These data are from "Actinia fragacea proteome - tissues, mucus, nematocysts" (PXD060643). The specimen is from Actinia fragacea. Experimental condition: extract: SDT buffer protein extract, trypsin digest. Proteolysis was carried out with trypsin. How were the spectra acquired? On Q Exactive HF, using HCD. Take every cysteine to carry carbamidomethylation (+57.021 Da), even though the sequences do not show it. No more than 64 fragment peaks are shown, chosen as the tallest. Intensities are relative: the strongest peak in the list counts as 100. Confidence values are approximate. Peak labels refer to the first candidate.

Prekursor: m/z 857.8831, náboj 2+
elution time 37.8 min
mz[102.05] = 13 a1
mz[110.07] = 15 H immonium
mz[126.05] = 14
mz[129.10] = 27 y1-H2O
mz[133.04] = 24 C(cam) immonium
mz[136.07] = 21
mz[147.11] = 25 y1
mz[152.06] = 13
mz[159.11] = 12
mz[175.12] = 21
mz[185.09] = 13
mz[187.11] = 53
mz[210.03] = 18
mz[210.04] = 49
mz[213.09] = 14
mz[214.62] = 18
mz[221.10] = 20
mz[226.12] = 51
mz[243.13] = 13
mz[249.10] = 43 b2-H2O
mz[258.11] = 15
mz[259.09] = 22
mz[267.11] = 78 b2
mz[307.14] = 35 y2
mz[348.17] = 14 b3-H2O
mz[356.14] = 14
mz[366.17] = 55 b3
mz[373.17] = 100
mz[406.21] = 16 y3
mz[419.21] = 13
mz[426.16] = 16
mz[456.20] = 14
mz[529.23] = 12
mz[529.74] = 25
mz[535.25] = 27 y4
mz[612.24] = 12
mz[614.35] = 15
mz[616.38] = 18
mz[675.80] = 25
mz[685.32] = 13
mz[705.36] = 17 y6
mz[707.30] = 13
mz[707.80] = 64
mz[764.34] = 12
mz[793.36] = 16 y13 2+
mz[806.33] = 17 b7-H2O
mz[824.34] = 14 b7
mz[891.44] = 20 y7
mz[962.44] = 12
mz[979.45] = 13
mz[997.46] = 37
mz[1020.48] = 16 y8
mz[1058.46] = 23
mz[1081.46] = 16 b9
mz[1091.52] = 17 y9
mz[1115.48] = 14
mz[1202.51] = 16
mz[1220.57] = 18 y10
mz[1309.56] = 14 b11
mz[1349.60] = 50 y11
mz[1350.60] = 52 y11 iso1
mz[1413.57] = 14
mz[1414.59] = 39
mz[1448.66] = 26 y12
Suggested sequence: EHVEEAEWAVEVCK [almost certain]
Elemental formula: C74H111N19O26S
Monoisotopic mass: 1713.7668 Da
Precursor error: -8.9 ppm
Matched intensity: 42%
Bond coverage: 13 of 13
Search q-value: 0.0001
Measured neutral mass: 1713.752 Da
Order not shown by the fragments: none